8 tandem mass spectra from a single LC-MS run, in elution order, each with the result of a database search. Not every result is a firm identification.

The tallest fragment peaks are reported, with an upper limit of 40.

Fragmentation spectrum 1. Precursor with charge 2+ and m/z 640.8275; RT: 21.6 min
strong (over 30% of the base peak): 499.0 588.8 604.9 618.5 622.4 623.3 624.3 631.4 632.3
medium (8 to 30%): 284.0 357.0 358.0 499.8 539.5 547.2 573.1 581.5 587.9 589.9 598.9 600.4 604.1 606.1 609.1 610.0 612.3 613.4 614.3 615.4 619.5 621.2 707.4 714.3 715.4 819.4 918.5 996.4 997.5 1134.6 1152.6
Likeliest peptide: KGGPSFGSTVSEK, probability 0.99
Elemental formula: C55H89N15O20
Bond coverage: 6 of 12
Labelled peaks: b7-H2O at 613.4, b7 at 631.4, y7 at 707.4, b9 at 819.4, b10 at 918.5, b12 at 1134.6, y12 at 1152.6

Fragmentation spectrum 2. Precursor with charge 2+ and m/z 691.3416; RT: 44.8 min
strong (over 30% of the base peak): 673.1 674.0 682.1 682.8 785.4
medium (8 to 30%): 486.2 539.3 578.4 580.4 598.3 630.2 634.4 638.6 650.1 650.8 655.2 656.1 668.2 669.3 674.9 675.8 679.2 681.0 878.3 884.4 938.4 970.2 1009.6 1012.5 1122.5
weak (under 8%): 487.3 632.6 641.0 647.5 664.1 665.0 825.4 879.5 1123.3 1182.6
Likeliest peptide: C(cam)VIASSGFQGDIK, probability 0.90
Elemental formula: C59H96N16O20S
Bond coverage: 2 of 12
Labelled peaks: prec-H2O 2+ at 682.1, y9 at 938.4, y10 at 1009.6, y11 or b11 at 1122.5

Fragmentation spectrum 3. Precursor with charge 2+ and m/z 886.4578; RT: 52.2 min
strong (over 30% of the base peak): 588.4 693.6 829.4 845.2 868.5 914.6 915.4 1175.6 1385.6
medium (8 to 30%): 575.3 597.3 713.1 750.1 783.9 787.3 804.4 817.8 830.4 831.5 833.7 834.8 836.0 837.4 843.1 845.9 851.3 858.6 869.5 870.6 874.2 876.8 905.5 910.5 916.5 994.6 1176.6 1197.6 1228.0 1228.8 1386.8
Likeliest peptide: SGEIPIPYKPDVDVDK, probability 0.90
Elemental formula: C80H126N18O27
Bond coverage: 7 of 15
Labelled peaks: y5 at 575.3, y10 2+ at 588.4, b6 at 597.3, y12 2+ at 693.6, y13 2+ at 750.1, y7 at 787.3, y15 2+ at 843.1, y8 at 915.4, y8 13C at 916.5, y10 at 1175.6, y10 13C at 1176.6, b11 at 1197.6, y12 at 1385.6, y12 13C at 1386.8

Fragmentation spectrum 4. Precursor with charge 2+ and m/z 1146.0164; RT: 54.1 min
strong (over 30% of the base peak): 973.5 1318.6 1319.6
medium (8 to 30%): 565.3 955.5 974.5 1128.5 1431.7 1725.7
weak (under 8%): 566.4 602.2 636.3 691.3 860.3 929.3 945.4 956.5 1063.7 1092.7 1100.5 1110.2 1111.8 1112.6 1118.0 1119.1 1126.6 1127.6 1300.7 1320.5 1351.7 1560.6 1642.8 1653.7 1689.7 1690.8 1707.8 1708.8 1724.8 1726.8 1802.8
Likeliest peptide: TC(cam)VQIEEIPEDNTAGC(cam)DAIR, probability 0.90
Elemental formula: C92H151N27O37S2
Bond coverage: 6 of 19
Labelled peaks: b5 at 602.2, y6 at 691.3, b7 at 860.3, a8 at 945.4, b8-H2O at 955.5, b8 at 973.5, b8 13C at 974.5, y12-H2O at 1300.7, y12 at 1318.6, y12 13C at 1319.6, y13 at 1431.7, y14 at 1560.6, y15 at 1689.7, y15 13C at 1690.8, y16 at 1802.8

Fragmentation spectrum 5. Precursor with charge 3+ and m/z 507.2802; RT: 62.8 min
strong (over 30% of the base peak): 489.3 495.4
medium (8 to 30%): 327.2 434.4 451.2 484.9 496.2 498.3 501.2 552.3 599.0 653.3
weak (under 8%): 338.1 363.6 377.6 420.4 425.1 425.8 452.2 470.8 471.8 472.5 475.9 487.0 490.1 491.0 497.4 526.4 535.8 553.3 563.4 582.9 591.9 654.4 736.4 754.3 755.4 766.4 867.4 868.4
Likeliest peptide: ELHNFLITTLYR, probability 0.90
Elemental formula: C71H110N18O19
Bond coverage: 5 of 11
Labelled peaks: y5 2+ at 327.2, y2 at 338.1, b7 2+ at 434.4, y3 at 451.2, y3 13C at 452.2, b8 2+ at 484.9, prec-H2O 3+ at 501.2, y4 at 552.3, y4 13C at 553.3, b10 2+ at 591.9, y5 at 653.3, y5 13C at 654.4, b6-H2O at 736.4, b6 at 754.3, b6 13C at 755.4, y6 at 766.4, b7 at 867.4, b7 13C at 868.4

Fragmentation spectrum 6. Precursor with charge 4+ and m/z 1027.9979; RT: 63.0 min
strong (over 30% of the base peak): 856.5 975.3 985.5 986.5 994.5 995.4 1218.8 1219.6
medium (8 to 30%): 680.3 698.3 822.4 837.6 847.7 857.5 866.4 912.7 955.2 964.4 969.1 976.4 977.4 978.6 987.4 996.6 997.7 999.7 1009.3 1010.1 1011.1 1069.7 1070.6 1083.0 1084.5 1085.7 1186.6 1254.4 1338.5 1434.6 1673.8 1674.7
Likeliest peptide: WASQPQPAQPSQQPAAPSSSEPEPLEAEVVEPVEAGQQK, probability 0.90
Elemental formula: C178H274N48O64
Bond coverage: 11 of 38
Labelled peaks: b6-H2O at 680.3, b6 at 698.3, b16 2+ at 837.6, y8 at 856.5, y8 13C at 857.5, b8 at 866.4, y18 2+ at 975.3, y9 at 985.5, y9 13C at 986.5, b9 at 994.5, b9 13C at 995.4, y20 2+ at 1083.0, y10 at 1084.5, y10 13C at 1085.7, y23 2+ at 1218.8, y24 2+ at 1254.4, y26 2+ at 1338.5, b13 at 1434.6, b16 at 1673.8, b16 13C at 1674.7

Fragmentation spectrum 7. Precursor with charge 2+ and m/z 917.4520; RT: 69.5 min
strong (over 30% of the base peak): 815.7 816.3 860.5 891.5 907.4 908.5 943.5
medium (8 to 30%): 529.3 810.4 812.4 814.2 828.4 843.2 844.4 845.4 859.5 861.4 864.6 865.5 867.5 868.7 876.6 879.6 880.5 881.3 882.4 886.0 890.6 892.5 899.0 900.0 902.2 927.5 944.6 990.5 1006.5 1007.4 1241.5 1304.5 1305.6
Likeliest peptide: LMGDLGQIVPM(ox)NYNPR, probability 0.90
Elemental formula: C79H128N22O24S2
Bond coverage: 4 of 15
Labelled peaks: y6 at 810.4, b8 at 828.4, y7 at 907.4, b9 at 927.5, y8 at 1006.5, y8 13C at 1007.4, y11 at 1304.5, y11 13C at 1305.6

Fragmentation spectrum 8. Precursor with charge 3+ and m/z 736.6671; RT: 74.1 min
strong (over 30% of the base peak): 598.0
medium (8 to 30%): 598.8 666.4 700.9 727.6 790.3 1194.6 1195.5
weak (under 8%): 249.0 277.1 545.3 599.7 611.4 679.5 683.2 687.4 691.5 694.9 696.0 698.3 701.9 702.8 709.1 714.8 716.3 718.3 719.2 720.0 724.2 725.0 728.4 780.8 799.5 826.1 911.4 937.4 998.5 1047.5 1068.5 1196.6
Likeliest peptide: FGQGEGSAYLFDPDIYTDGR, probability 0.60
Labelled peaks: y5 at 611.4, b8-H2O at 716.3, y6 at 724.2, b15-H2O 2+ at 790.3, b15 2+ at 799.5

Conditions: For digestion, trypsin was used. Fragmentation by CID. Expect fragment mass errors of up to 0.5 m/z.